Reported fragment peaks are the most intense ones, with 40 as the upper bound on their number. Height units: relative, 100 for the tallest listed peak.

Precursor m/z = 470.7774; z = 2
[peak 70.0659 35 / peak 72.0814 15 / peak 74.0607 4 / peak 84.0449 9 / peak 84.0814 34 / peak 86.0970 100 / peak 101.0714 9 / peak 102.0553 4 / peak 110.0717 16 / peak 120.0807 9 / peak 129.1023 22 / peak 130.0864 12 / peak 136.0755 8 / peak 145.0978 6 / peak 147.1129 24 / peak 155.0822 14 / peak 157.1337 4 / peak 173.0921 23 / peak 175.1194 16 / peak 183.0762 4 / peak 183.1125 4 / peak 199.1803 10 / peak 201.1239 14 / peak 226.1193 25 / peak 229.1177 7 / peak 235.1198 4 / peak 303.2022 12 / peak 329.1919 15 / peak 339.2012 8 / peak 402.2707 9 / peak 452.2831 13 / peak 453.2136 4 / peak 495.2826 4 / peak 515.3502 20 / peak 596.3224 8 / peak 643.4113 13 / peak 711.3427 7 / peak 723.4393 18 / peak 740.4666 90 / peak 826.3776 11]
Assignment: EAPQIVGVK (0.99)
Modifications: none; Chemical formula: C42H73N11O13; Theoretical neutral mass: 939.5389 Da; Precursor mass error: +1.4 ppm; Bond coverage: 6 of 8; Order taken from the database: E1-A2, G7-V8
Identified fragments: Imm-P at 70.07 | Imm-V at 72.08 | Imm-E-H2O at 84.04 | Imm-K-NH3 at 84.08 | Imm-L/I at 86.10 | Imm-Q at 101.07 | a1 at 102.06 | y1-H2O at 129.10 | y1-NH3 at 130.09 | y1 at 147.11 | a2 at 173.09 | b2-H2O at 183.08 | internal-PQ at 226.12 | y3 at 303.20 | internal-PQI at 339.20 | y4 at 402.27 | y5 at 515.35 | y6 at 643.41 | y7-NH3 at 723.44 | y7 at 740.47

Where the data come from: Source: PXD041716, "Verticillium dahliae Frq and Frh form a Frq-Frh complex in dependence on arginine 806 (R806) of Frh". The sample is from Verticillium dahliae JR2. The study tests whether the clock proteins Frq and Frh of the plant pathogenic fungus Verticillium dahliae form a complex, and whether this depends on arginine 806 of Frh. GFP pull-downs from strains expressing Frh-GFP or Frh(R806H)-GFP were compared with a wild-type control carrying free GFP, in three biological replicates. Conditions of this sample: strain: JR2; material: mycelium; medium: simulated xylem medium; time: 2 days; extract: GFP pull-down eluate. Peptides were produced with trypsin as the protease. Spectrometer: Q Exactive HF. Fragment peaks have been charge-reduced to 1+ wherever their charge could be determined.